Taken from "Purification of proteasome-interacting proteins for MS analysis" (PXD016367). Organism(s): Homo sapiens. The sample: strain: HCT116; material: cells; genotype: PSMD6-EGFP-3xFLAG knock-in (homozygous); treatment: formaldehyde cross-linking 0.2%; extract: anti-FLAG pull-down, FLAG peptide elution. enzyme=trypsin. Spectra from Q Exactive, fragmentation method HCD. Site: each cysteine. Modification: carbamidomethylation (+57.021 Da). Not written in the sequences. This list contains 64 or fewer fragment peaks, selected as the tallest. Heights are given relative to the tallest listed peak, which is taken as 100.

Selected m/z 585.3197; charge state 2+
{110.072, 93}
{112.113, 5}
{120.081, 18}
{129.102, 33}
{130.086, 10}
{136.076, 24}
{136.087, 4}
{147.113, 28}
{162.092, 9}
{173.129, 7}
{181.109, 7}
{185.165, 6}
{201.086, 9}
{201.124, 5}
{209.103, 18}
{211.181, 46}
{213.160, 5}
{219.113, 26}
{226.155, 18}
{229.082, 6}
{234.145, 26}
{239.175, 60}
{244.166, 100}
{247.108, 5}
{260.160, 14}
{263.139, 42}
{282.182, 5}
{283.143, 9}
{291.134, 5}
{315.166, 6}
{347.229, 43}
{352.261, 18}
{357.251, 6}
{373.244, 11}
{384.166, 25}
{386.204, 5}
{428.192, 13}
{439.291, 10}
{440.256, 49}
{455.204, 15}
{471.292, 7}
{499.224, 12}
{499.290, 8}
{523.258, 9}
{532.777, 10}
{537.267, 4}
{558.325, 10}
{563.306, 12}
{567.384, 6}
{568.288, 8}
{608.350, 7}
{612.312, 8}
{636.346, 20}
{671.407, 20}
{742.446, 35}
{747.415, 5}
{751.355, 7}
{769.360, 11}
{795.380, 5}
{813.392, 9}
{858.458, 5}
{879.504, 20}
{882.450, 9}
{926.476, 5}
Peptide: (+26)-TYHALSNLPK
Confidence in the match: 80%
Close rivals: none of these, 20%
Observed mass: 1168.625 Da
Interpreted peaks: 110.072 immonium H, 129.102 y_1-H2O, 130.086 y_1-NH3, 136.076 immonium Y, 147.113 y_1, 173.129 internal LS-CO, 181.109 internal HA-CO, 201.124 internal LS, 209.103 internal HA, 226.155 y_2-H2O, 244.166 y_2, 263.139 a_2, 291.134 b_2, 315.166 internal LSN, 357.251 y_3, 386.204 internal ALSN, 428.192 b_3, 440.256 y_8++, 471.292 y_4, 499.224 b_4, 558.325 y_5, 612.312 b_5, 671.407 y_6, 742.446 y_7, 795.380 b_7-H2O, 813.392 b_7, 879.504 y_8, 926.476 b_8